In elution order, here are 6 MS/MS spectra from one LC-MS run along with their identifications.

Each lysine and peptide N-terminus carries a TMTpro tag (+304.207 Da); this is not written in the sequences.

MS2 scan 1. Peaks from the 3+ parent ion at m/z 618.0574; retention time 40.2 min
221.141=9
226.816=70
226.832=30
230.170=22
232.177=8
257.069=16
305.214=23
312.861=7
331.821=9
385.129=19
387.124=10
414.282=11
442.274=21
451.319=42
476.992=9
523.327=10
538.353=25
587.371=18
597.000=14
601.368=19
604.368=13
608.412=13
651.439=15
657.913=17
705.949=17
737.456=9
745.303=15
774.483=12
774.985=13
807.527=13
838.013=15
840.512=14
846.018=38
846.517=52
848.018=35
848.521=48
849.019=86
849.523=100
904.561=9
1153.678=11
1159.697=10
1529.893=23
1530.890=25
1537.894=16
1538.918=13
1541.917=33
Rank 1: HGNKGVISK
Probability: 0.99
Order not shown by the fragments: G2-K4, G5-V6
Ions assigned: 305.214 (intact tag); 414.282 (a1); 442.274 (b1); 451.319 (y1); 523.327 (b4 2+); 538.353 (y2); 601.368 (b6 2+); 651.439 (y3); 657.913 (b7 2+); 705.949 (y8 2+); 807.527 (y5)

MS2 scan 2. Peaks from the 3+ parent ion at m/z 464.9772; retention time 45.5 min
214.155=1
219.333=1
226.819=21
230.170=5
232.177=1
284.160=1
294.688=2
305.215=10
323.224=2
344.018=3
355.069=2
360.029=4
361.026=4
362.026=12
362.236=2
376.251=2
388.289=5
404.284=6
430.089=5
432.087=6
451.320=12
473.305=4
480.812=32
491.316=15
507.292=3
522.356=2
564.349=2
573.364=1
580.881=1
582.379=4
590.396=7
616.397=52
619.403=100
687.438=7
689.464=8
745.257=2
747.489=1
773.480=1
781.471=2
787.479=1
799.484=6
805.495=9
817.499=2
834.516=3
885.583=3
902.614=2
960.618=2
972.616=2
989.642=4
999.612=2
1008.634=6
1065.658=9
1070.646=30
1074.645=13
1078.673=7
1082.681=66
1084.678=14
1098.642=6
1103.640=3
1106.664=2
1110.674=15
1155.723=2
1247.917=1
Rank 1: VSPVVRK
Probability: 0.90
Order not shown by the fragments: P3-V4, V5-R6
Ions assigned: 305.215 (intact tag); 404.284 (b1); 451.320 (y1); 473.305 (b2-H2O); 491.316 (b2); 590.396 (y2-NH3); 687.438 (b4); 689.464 (y3-NH3); 885.583 (y5-NH3); 902.614 (y5); 972.616 (y6-NH3); 989.642 (y6)

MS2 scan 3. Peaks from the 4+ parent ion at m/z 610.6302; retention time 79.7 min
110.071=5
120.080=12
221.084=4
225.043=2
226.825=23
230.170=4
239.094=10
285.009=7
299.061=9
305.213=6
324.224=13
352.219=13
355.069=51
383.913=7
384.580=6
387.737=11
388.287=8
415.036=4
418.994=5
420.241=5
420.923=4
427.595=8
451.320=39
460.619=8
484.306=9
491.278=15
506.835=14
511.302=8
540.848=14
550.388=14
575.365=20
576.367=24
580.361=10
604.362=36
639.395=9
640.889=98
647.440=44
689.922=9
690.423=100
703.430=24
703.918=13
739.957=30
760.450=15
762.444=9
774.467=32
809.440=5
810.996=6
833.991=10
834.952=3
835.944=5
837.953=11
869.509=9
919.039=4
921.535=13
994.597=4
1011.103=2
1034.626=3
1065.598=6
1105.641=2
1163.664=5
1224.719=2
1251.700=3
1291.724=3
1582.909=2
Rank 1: TKELAEVVAAATPVK
Probability: 0.99
Order not shown by the fragments: T1-E3, A11-T12
Ions assigned: 305.213 (intact tag); 324.224 (y3 2+); 451.320 (y1); 484.306 (b3 2+); 540.848 (b4 2+); 550.388 (y2); 576.367 (b5 2+); 640.889 (b6 2+); 647.440 (y3); 690.423 (b7 2+); 739.957 (b8 2+); 810.996 (b10 2+)
Probable second peptide in the scan: DALVAFLEQHKEK/4 at m/z 610.86, with 491.278 (b2); 580.361 (y2); 604.362 (b3); 703.430 (b4); 774.467 (b5); 921.535 (b6); 1034.626 (b7); 1163.664 (b8); 1291.724 (b9)

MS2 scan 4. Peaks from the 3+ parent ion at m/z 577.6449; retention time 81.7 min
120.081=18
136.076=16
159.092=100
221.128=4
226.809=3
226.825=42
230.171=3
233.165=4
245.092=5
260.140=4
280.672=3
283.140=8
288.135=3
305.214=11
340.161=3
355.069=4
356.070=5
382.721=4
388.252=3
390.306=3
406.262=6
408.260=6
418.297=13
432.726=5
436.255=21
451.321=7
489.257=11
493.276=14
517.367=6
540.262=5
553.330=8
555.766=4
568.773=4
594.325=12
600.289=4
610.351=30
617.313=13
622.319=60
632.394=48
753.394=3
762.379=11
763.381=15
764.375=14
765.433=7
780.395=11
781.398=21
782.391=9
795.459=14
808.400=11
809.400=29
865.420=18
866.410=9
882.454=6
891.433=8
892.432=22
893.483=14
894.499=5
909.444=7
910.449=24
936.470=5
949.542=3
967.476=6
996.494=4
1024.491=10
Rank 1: LVDYATFQWQR
Probability: 0.99
Order not shown by the fragments: W9-R11
Ions assigned: 120.081 (imm. F); 136.076 (imm. Y); 159.092 (imm. W); 305.214 (intact tag); 390.306 (a1); 418.297 (b1); 489.257 (y3); 517.367 (b2); 600.289 (y4-NH3); 617.313 (y4); 632.394 (b3); 764.375 (y5); 795.459 (b4); 865.420 (y6); 936.470 (y7); 949.542 (b6-H2O)

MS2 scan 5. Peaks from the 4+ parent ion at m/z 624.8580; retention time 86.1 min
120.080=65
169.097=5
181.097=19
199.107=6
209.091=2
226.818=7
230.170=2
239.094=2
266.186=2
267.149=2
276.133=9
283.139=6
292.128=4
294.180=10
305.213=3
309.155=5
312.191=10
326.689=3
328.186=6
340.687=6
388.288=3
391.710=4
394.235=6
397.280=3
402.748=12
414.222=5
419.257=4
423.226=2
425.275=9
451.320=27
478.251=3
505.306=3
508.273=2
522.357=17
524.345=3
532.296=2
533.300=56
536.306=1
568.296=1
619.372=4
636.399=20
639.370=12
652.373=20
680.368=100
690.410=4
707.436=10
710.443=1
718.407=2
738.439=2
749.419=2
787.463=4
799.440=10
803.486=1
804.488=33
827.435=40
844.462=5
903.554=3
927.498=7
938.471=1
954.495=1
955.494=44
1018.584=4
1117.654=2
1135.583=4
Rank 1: GGNFFQPTILVDVPANAK
Probability: 0.99
Order not shown by the fragments: G1-G2, P7-L10
Ions assigned: 120.080 (imm. F); 169.097 (internal-PA); 181.097 (internal-PT-H2O); 199.107 (internal-PT); 276.133 (internal-FQ); 283.139 (internal-PAN); 294.180 (internal-PTI-H2O); 305.213 (intact tag); 312.191 (internal-PTI); 328.186 (internal-LVD); 394.235 (y5-NH3 2+); 402.748 (y5 2+); 419.257 (b2); 425.275 (internal-PTIL); 451.320 (y1); 505.306 (a3); 522.357 (y2); 524.345 (internal-PTILV); 533.300 (b3); 619.372 (y3-NH3); 636.399 (y3); 639.370 (internal-PTILVD); 652.373 (a4); 680.368 (b4); 690.410 (y4-NH3); 707.436 (y4); 787.463 (y5-NH3); 799.440 (a5); 804.488 (y5); 827.435 (b5); 903.554 (y6); 927.498 (a6); 938.471 (b6-NH3); 955.494 (b6); 1018.584 (y7); 1117.654 (y8); 1135.583 (b8-H2O)

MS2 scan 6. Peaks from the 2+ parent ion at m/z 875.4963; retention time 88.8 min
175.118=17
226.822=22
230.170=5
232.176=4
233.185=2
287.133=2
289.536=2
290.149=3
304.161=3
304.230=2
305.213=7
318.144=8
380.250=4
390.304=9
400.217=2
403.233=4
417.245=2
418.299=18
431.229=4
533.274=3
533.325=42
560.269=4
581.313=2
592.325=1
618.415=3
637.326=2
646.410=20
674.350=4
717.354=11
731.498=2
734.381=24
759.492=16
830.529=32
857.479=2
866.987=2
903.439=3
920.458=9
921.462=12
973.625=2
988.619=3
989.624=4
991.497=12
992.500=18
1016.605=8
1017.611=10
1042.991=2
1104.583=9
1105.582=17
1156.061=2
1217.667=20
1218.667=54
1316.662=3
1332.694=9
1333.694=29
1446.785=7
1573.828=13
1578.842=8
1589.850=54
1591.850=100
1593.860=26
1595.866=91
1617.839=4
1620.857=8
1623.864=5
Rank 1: LDIIAWPGYIER
Probability: 0.99
Order not shown by the fragments: G8-Y9
Ions assigned: 175.118 (y1); 287.133 (y2-NH3); 304.161 (y2); 305.213 (intact tag); 318.144 (internal-PGY); 390.304 (a1); 400.217 (y3-NH3); 417.245 (y3); 418.299 (b1); 431.229 (internal-PGYI); 533.325 (b2); 560.269 (internal-PGYIE); 618.415 (a3); 637.326 (y5); 646.410 (b3); 717.354 (y6-NH3); 731.498 (a4); 734.381 (y6); 759.492 (b4); 830.529 (b5); 866.987 (precursor-NH3 2+); 903.439 (y7-NH3); 920.458 (y7); 988.619 (a6); 991.497 (y8); 1016.605 (b6); 1104.583 (y9); 1217.667 (y10); 1332.694 (y11)

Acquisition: Digestion enzyme: trypsin. MS used: Orbitrap Fusion Lumos.